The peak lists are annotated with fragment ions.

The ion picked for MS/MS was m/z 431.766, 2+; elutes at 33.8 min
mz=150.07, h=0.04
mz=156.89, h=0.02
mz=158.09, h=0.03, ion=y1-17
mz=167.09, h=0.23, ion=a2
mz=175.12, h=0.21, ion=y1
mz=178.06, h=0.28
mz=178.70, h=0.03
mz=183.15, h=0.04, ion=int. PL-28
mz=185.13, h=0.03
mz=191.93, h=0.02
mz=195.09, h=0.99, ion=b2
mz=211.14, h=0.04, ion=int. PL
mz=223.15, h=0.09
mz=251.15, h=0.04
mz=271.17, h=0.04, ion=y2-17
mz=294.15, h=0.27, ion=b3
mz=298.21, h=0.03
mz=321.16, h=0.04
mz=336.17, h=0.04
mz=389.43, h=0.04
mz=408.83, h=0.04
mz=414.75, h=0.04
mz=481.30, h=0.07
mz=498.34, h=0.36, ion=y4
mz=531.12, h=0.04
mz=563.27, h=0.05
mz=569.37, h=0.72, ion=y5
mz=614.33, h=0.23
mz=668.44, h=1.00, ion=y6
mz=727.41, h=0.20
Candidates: {"GHVAPLLR": "almost certain, 99%"}
Mods: none
Formula: C39H67N13O9
Calculated mass: 861.5185 Da
Intensity explained: 74%
Backbone bonds with an ion: 4 of 7
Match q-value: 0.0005
Residues the ladder does not order: G1-H2, P5-L7

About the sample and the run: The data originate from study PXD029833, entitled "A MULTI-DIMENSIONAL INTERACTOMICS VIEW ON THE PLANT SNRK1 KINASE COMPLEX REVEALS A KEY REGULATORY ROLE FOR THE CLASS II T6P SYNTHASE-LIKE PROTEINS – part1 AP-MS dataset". The sample is from Arabidopsis thaliana. Cleaved with trypsin.